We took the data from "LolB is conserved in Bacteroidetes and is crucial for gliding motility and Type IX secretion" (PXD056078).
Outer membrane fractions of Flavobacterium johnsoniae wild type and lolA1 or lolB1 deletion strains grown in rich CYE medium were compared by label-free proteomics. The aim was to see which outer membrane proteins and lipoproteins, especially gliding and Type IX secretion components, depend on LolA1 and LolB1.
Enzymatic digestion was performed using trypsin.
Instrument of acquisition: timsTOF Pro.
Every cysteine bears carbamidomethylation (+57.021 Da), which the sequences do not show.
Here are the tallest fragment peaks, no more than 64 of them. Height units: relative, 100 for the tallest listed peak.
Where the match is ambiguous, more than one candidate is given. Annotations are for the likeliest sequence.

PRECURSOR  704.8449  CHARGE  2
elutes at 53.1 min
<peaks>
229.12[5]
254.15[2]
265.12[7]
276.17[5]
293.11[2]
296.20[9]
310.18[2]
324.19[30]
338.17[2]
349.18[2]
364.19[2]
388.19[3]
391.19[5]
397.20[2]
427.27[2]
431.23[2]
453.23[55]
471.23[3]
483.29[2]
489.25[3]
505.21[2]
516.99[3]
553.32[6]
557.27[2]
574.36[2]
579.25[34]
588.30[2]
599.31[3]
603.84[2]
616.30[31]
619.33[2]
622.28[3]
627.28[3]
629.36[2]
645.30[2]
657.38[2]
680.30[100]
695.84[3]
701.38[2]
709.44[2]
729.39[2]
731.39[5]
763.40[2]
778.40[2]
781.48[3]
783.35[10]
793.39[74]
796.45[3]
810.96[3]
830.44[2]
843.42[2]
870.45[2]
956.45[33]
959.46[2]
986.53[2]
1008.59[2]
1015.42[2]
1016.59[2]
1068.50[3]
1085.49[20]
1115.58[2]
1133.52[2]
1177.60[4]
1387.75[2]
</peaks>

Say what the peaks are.
y2 +TR = 276.17, y3 +D = 391.19, y5 +GM = 579.25, y6 +T = 680.30, y7 +I = 793.39, y7²⁺ = 397.20, y8 +Y = 956.45, y9 +E = 1085.49, b3 +(-17.03)-QLV = 324.19, b4 +E = 453.23, b5 +Y = 616.30, b6 +I = 729.39, b7 +T = 830.44, b10 +GMD = 1133.52, y4-NH3 = 505.21, y7-H2O²⁺ = 388.19, parent-H2O²⁺ = 695.84

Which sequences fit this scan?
{"(-17.03)-QLVEYITGMDTR": "99%"}